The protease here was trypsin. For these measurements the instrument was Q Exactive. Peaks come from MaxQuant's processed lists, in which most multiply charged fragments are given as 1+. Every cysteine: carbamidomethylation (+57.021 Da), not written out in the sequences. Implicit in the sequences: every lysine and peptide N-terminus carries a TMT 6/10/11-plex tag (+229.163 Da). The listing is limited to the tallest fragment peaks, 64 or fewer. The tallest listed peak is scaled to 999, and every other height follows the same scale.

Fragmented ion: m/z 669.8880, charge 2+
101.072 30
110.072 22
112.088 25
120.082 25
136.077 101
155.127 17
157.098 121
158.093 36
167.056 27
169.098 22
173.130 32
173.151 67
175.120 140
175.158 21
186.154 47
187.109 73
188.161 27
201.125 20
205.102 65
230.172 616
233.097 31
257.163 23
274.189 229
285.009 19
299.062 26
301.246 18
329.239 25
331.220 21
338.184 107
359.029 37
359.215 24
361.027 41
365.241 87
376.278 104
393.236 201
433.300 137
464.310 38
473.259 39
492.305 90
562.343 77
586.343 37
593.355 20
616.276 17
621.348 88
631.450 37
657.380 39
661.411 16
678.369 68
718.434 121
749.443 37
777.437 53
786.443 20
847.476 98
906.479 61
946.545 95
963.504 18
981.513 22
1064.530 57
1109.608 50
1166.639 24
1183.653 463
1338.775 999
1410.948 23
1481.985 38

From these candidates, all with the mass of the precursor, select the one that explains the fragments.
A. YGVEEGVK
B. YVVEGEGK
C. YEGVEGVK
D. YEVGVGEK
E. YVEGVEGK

Candidate E, YVEGVEGK. How many b and y ions does each candidate match? 6 for A, 10 for B, 6 for C, 10 for D and 14 for E.

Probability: 99%
Interpreted peaks: {"1338.775": "precursor", "230.172": "intact tag", "393.236": "b1", "433.300": "y2", "718.434": "y5", "376.278": "y1", "136.077": "immonium Y", "847.476": "y6", "946.545": "y7", "492.305": "b2", "621.348": "b3", "365.241": "a1", "562.343": "y3", "678.369": "b4", "906.479": "b6", "777.437": "b5", "464.310": "a2", "749.443": "a5", "593.355": "a3", "963.504": "b7", "661.411": "y4"}